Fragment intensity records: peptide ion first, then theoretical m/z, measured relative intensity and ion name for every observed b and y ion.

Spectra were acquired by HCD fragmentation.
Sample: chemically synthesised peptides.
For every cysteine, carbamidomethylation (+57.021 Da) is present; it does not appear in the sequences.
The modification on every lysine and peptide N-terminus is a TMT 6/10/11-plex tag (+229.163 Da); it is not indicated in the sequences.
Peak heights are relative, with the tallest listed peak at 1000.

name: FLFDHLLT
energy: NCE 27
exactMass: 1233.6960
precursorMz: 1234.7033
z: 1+
peaks:
  377.239: 30  # b1
  483.293: 30  # y4
  490.323: 100  # b2
  598.320: 20  # y5
  637.391: 120  # b3
  745.388: 30  # y6
  752.418: 930  # b4
  858.472: 70  # y7
  889.477: 570  # b5
  1002.561: 960  # b6
  1115.645: 1000  # b7

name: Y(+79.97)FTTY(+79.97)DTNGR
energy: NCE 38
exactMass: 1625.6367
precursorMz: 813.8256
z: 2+
peaks:
  175.119: 510  # y1
  232.140: 260  # y2
  346.183: 180  # y3
  447.231: 1000  # y4
  473.200: 480  # b1
  562.258: 90  # y5
  620.268: 220  # b2
  721.316: 140  # b3
  822.364: 80  # b4
  906.335: 70  # y7
  1007.383: 130  # y8
  1065.393: 40  # b5
  1154.451: 140  # y9
  1180.420: 160  # b6
  1452.532: 60  # b9

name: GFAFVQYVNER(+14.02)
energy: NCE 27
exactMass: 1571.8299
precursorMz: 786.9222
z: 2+
peaks:
  189.135: 1000  # y1
  287.192: 410  # b1
  318.177: 90  # y2
  432.220: 120  # y3
  434.260: 460  # b2
  505.297: 520  # b3
  531.289: 140  # y4
  652.366: 550  # b4
  694.352: 200  # y5
  751.434: 540  # b5
  822.410: 370  # y6
  879.493: 540  # b6
  921.479: 260  # y7
  1042.556: 270  # b7
  1068.547: 280  # y8
  1139.584: 250  # y9
  1141.624: 280  # b8
  1286.653: 170  # y10
  1384.710: 370  # b10